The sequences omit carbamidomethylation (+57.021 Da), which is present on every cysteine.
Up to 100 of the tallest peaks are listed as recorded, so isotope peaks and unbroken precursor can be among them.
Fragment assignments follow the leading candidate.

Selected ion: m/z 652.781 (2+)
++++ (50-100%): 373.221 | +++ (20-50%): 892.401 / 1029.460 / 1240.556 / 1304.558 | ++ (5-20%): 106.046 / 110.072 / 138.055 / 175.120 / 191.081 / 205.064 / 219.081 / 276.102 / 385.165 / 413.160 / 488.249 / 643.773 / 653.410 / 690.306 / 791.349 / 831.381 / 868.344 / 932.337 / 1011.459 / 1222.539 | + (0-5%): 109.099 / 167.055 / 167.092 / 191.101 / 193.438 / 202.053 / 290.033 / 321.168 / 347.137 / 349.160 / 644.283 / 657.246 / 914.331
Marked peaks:
y1	175.120
y3	373.221
y4	488.249
y6	690.306
y7	791.349
y8	892.401
y9	1029.460
b2	205.064
b3	276.102
b4	413.160
b9	932.337
y9-H2O	1011.459
b4-CH4SO	349.160
b9-CH4SO	868.344
b9-H2O	914.331
a4	385.165
precursor-H2O++	643.773
precursor	1304.558
imm(H)	110.072
Peptide: M(+15.99)GAHTTSDDPTR
Assignment confidence: very strong
Modifications: oxidation on M1
Molecular formula: C50H81N17O22S
Calculated monoisotopic mass: 1303.5463 Da
Explained intensity: 72%
Backbone bonds with an ion: 8 of 11
Protein match: 3-methyl-2-oxobutanoate dehydrogenase subunit alpha (bkdA2, A0ABY3Z2U2)
Residues: 290-301
Observed mass: 1303.547 Da

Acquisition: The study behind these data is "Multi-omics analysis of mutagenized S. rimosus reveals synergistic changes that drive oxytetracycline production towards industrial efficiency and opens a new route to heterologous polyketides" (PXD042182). Source species: Streptomyces rimosus subsp. rimosus. Experimental condition: material: cells. The sample was digested using trypsin. Acquired on Q Exactive HF. Where isotope peaks gave a fragment's charge, it was converted to its singly charged m/z.